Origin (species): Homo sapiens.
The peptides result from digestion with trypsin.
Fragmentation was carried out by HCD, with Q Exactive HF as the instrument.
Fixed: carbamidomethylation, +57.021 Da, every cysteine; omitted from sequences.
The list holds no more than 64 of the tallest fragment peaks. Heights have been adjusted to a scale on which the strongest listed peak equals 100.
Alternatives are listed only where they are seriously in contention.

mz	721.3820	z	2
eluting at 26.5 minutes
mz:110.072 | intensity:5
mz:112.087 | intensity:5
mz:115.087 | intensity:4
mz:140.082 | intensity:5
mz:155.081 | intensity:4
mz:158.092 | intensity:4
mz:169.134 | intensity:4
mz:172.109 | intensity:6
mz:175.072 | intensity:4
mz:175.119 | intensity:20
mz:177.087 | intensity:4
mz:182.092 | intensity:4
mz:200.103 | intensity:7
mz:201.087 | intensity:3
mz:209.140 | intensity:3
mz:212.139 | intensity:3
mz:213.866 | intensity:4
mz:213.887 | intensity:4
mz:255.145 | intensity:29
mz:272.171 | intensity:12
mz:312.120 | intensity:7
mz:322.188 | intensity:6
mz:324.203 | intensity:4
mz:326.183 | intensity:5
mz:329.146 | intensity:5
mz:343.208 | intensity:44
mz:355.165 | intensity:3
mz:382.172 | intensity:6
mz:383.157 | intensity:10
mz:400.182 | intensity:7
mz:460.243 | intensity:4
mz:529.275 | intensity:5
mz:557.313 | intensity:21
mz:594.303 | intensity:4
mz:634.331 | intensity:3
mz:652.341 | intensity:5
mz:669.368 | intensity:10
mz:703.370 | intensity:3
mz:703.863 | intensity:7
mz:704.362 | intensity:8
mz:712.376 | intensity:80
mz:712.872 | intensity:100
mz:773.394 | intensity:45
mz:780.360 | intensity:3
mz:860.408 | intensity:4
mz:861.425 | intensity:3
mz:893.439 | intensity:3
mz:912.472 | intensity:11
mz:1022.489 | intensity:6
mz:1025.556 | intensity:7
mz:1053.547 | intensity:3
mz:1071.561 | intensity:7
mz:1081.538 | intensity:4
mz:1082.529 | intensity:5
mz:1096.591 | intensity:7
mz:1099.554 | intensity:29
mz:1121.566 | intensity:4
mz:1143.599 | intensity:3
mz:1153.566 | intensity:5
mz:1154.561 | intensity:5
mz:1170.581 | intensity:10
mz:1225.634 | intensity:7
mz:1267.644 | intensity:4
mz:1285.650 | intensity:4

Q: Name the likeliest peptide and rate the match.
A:
#1 QAEALRPFGEAPR (confidence 0.99)

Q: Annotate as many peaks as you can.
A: 112.087 (immonium R-NH3), 158.092 (y1-NH3), 172.109 (a2), 175.119 (y1), 182.092 (b2-H2O), 200.103 (b2), 201.087 (internal AE), 255.145 (y2-NH3), 272.171 (y2), 312.120 (b3-NH3), 326.183 (y3-NH3), 329.146 (b3), 343.208 (y3), 382.172 (b4-H2O), 383.157 (b4-NH3), 400.182 (b4), 529.275 (y5), 557.313 (y10 2+), 634.331 (b12 2+), 652.341 (b6-NH3), 669.368 (b6), 712.376 (prec-H2O 2+), 712.872 (prec-NH3 2+), 773.394 (y7), 912.472 (y8-NH3), 1025.556 (y9-NH3), 1071.561 (a10), 1081.538 (b10-H2O), 1082.529 (b10-NH3), 1096.591 (y10-NH3), 1099.554 (b10), 1153.566 (b11-NH3), 1154.561 (b11-NH3 iso1), 1170.581 (b11), 1225.634 (y11-NH3), 1267.644 (b12)